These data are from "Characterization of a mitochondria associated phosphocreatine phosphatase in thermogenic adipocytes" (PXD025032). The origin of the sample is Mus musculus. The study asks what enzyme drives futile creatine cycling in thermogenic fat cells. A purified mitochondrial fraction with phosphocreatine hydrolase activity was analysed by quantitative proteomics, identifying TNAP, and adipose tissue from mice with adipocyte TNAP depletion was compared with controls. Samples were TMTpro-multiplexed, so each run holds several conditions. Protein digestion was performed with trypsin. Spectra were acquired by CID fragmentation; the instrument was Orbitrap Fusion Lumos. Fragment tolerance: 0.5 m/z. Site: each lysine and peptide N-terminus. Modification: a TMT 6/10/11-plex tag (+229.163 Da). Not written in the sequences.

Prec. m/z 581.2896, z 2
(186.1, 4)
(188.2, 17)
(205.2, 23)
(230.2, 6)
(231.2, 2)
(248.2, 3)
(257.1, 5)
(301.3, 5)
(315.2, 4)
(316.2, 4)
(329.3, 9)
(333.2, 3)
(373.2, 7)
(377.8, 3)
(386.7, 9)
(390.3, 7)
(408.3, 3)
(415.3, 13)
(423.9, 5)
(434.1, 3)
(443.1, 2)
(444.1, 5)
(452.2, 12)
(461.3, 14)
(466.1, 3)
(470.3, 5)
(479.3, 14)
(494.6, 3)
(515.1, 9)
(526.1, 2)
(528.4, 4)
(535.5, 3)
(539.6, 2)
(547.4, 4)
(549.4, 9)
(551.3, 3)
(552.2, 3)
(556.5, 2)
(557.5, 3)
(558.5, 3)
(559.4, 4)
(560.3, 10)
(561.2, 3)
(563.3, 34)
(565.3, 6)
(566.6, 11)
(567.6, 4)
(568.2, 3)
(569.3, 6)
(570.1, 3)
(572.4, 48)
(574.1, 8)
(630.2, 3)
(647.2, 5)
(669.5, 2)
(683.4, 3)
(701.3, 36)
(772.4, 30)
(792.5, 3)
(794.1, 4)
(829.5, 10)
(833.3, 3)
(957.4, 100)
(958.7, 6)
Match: VGEGEAGQW (confidence 0.99)
Modifications: only the fixed ones | Calculated monoisotopic mass: 1160.5665 Da | Error: -1.6 ppm | Intensity explained: 47% | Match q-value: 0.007 | Source protein: Hexokinase-4 (Gck, P52792) | Order not shown by the fragments: G2-E5
Fragment assignments: b8 957.4, b5 701.3, b6 772.4, y1 205.2, y1-NH3 188.2, y4 461.3, b7 829.5, b1 329.3, y3 390.3, y3-NH3 373.2, a1 301.3, y2-NH3 316.2, y2-H2O 315.2, y2 333.2, y8 833.3, b5-H2O 683.4